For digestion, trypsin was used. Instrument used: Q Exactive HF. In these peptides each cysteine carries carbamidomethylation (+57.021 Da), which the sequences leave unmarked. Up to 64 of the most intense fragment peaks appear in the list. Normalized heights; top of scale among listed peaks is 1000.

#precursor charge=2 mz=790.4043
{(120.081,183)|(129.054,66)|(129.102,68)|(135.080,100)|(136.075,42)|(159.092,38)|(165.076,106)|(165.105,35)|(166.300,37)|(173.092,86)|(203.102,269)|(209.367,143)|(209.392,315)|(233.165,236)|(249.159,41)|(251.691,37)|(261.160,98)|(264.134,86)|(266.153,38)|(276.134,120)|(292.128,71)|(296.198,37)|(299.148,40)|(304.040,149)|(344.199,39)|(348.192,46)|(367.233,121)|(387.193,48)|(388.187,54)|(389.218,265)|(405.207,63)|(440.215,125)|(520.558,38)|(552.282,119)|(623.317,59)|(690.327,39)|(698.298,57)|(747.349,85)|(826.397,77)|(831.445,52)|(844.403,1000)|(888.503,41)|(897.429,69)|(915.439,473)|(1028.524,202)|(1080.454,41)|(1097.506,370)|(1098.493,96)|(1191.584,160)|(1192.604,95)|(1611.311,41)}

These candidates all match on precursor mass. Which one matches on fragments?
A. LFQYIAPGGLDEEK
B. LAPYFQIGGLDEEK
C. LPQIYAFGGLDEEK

Pick A, LFQYIAPGGLDEEK.

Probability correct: 99%
Annotation:
ion	m/z
y6	690.33
y7	747.35
y8	844.40
y9	915.44
y10	1028.52
y11	1191.58
b2	261.16
b3	389.22
b4	552.28
y1-H2O	129.10
y8-H2O	826.40
y9-H2O	897.43
a2	233.17
internal QY-CO	264.13
internal FQ	276.13
internal QY	292.13
internal YIA	348.19
internal PGGLD	440.22
F immonium	120.08
Y immonium	136.08